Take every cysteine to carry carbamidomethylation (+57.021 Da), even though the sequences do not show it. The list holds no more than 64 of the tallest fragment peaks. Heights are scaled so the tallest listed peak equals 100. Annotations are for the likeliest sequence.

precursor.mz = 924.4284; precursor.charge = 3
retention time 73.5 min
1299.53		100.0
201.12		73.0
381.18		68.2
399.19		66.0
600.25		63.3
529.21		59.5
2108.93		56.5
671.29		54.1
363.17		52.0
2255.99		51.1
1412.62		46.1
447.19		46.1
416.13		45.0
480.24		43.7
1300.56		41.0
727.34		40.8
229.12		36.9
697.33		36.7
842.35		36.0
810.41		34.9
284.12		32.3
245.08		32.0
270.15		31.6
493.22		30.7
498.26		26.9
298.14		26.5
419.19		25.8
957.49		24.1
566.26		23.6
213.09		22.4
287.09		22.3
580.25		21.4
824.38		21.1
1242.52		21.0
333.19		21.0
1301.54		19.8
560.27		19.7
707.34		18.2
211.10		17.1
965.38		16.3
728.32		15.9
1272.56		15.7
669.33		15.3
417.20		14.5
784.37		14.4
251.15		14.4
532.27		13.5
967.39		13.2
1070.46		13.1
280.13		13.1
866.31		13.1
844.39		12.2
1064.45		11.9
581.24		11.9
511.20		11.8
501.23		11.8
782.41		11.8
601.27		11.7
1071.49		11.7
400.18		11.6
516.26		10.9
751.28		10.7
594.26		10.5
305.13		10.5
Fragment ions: {"y2": 333.19, "y3": 493.22, "y4": 580.25, "y5": 727.34, "y6": 842.35, "y8": 1070.46, "y10": 1242.52, "y11": 1299.53, "y12": 1412.62, "y18": 2108.93, "y19": 2255.99, "b2": 229.12, "b4": 417.20, "b5": 516.26, "b2-H2O": 211.10, "b3-H2O": 298.14, "b4-H2O": 399.19, "b5-H2O": 498.26, "a2": 201.12, "int. PDA": 284.12, "int. PDAYI": 560.27}
Proposed sequence: EVSTVFPDAYIHLGGDEVDFSCWK, 0.99
PTMs: only the fixed ones
Monoisotopic mass: 2770.2585 Da
Error: +1.8 ppm
Intensity explained: 42%
Backbone bonds with an ion: 13 of 23

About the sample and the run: Sample source (organism): Oncorhynchus mykiss. Sample details: material: posterior intestinal mucosa; treatment: mock exposure (sterile tryptic soya broth); time: 3 days post exposure; extract: FASP tryptic digest. The proteins had been digested by trypsin. Acquisition instrument: TripleTOF 5600.